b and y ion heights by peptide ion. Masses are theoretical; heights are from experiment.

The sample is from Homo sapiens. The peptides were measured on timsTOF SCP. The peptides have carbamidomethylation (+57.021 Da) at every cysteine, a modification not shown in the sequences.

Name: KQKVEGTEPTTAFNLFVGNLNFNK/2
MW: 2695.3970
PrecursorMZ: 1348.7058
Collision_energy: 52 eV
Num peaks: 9
484.324 288 b4
613.367 762 b5
635.351 550 y5
771.436 677 b7
806.416 85 y7
900.479 999 b8
905.484 770 y8
1052.552 372 y9
1279.679 305 y11

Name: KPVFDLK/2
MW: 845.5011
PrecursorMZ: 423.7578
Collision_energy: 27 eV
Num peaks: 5
375.224 999 y3
522.292 826 y4
587.319 718 b5
621.361 590 y5
718.413 781 y6

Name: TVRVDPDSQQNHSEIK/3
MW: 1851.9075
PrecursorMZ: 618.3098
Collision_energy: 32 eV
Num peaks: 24
260.197 351 y2
357.224 444 b3
364.190 462 y6^2
389.239 466 y3
428.220 999 y7^2
435.719 555 b8^2
456.293 271 b4
476.271 320 y4
499.749 457 b9^2
535.765 901 y9^2
563.778 364 b10^2
571.320 541 b5
613.330 320 y5
641.805 551 y11^2
668.373 262 b6
699.318 262 y12^2
727.373 284 y6
732.845 173 b13^2
783.400 573 b7
797.366 457 b14^2
853.908 440 b15^2
855.432 409 y7
870.432 191 b8
983.490 293 y8

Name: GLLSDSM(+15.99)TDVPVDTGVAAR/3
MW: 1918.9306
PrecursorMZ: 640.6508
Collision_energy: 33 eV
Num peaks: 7
416.262 319 y4
443.243 702 y9^2
473.283 999 y5
574.331 72 y6
689.358 398 y7
788.426 478 y8
885.479 333 y9

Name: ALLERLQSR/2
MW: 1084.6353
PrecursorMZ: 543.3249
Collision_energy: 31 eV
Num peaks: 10
262.151 484 y2
298.213 593 b3
390.210 999 y3
427.255 866 b4
503.294 835 y4
583.356 656 b5
696.440 304 b6
824.499 812 b7
901.521 148 y7
911.531 702 b8

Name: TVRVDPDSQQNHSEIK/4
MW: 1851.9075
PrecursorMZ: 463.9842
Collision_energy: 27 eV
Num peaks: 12
260.197 418 y2
307.169 545 y5^2
389.239 311 y3
492.249 321 y8^2
535.765 408 y9^2
571.320 739 b5
593.278 530 y10^2
641.805 999 y11^2
668.373 270 b6
727.373 178 y6
855.432 347 y7
1070.522 250 y9

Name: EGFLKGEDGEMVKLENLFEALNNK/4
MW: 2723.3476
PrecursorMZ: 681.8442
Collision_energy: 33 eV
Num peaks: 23
261.156 188 y2
334.140 511 b3
375.199 383 y3
418.219 150 y7^2
474.761 515 y8^2
488.283 244 y4
531.741 135 b10^2
559.320 958 y5
597.261 346 b11^2
688.362 999 y6
761.383 394 b7
766.428 394 y13^2
831.906 68 b15^2
831.948 312 y14^2
835.431 511 y7
876.410 263 b8
888.927 346 b16^2
896.469 342 y15^2
945.469 605 b17^2
948.515 34 y8
1062.474 285 b10
1193.514 402 b11
1292.583 214 b12

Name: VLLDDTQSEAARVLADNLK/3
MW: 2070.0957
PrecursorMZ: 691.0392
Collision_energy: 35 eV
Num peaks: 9
500.301 999 y9^2
643.857 478 y12^2
707.886 132 y13^2
758.410 390 y14^2
772.456 270 y7
815.923 572 y15^2
873.437 628 y16^2
929.979 465 y17^2
999.595 289 y9